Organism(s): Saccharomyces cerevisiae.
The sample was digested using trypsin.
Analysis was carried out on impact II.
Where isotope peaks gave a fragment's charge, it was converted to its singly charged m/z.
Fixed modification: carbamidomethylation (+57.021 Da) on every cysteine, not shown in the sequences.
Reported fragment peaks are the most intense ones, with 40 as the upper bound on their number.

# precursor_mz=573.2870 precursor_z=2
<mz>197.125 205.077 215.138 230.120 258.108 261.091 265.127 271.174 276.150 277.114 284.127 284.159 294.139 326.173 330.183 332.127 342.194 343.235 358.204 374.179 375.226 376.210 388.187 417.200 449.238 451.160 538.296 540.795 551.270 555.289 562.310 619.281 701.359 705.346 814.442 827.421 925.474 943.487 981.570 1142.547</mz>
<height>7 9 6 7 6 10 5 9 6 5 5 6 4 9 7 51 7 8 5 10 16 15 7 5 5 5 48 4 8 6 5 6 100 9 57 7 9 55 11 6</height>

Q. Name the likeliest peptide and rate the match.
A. AMELYYSLR
P(correct): 0.99

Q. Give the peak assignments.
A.
mz,ion
261.091,internal-ME
271.174,y2-NH3
332.127,b3
358.204,y3-NH3
538.296,y4
701.359,y5
814.442,y6
925.474,y7-H2O
943.487,y7

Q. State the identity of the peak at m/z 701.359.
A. It is y5 at m/z 701.359: the last 5 residues (YYSLR), charge 1+.

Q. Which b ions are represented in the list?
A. b3.

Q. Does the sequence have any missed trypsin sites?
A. None were missed.